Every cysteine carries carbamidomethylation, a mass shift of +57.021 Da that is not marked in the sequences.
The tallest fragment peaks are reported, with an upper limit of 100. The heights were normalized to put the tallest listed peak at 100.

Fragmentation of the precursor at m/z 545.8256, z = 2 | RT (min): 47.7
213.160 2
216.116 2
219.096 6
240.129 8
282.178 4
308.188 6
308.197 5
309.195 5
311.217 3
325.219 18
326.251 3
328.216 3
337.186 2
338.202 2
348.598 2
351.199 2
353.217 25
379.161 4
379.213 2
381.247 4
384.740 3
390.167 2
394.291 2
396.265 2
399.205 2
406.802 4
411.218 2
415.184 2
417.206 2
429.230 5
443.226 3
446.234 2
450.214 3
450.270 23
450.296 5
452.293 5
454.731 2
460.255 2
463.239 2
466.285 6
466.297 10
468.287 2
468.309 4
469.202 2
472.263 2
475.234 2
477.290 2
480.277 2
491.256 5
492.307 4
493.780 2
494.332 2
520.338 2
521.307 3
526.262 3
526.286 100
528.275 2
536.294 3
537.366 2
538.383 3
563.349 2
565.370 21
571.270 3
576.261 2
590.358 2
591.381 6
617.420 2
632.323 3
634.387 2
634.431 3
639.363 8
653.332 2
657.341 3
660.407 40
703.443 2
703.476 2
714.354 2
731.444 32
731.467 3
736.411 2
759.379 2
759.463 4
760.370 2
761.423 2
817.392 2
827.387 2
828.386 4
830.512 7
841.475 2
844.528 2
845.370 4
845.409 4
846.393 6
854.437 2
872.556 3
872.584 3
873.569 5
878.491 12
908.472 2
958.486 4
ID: IVPAALPPLAE (99%)
Modified residues: none | Molecular formula: C52H87N11O14 | Theoretical neutral mass: 1089.6434 Da | Mass error: -6.2 ppm | Protein: Parvulin-like PPIase (CCNA_01971, A0A0H3C975)
Matched peaks:
  213.160 b2
  219.096 y2
  282.178 ALP internal
  308.197 LPP internal
  353.217 PAAL internal
  381.247 b4
  411.218 y4-H2O
  429.230 y4
  450.270 PAALP internal
  452.293 b5
  526.286 y5
  565.370 b6
  639.363 y6
  759.463 b8
  872.556 b9
  878.491 y9

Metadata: The sample was taken from Caulobacter vibrioides NA1000. Conditions of this sample: strain: NA1000; medium: PYE. The protease here was trypsin. What were the spectra measured on? timsTOF Pro.